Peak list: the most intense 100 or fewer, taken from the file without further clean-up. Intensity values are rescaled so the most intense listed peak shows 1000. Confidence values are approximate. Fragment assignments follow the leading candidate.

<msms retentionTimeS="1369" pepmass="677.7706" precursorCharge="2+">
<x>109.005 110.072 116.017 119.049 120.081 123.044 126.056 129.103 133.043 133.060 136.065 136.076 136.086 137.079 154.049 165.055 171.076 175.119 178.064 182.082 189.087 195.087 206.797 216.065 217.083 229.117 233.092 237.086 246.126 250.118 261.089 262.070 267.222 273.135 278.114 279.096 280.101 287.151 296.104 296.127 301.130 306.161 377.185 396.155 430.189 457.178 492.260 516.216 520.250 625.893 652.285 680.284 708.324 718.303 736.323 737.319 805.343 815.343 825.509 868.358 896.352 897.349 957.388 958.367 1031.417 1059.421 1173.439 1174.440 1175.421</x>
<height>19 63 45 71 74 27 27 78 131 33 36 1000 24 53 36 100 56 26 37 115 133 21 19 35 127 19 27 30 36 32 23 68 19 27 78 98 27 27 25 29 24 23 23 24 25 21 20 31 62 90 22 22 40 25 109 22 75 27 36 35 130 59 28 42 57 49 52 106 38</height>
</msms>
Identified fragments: y1 182.082, y2 296.127, b2 217.083, b4 520.250, b6 736.323, b7 896.352, b8 1059.421, y2-H2O 278.114, y2-NH3 279.096, b6-H2O 718.303, a2 189.087, a4 492.260, a7 868.358, imm F 120.081, imm C(cam) 133.043, imm Y 136.076, imm Y isotope 137.079, y2-NH3 isotope 280.101, b7 isotope 897.349
ID: SEFRSEC(+57.02)YNY
Confidence: 99%
PTMs: carbamidomethylation on C7 | Matched intensity: 55% | Backbone bonds with an ion: 6 of 9 | Observed mass: 1353.527 Da

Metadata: Organism: Salmo salar. Conditions of this sample: material: blood serum. Digestion protease: trypsin. Spectra were acquired by HCD fragmentation; the instrument was Q Exactive.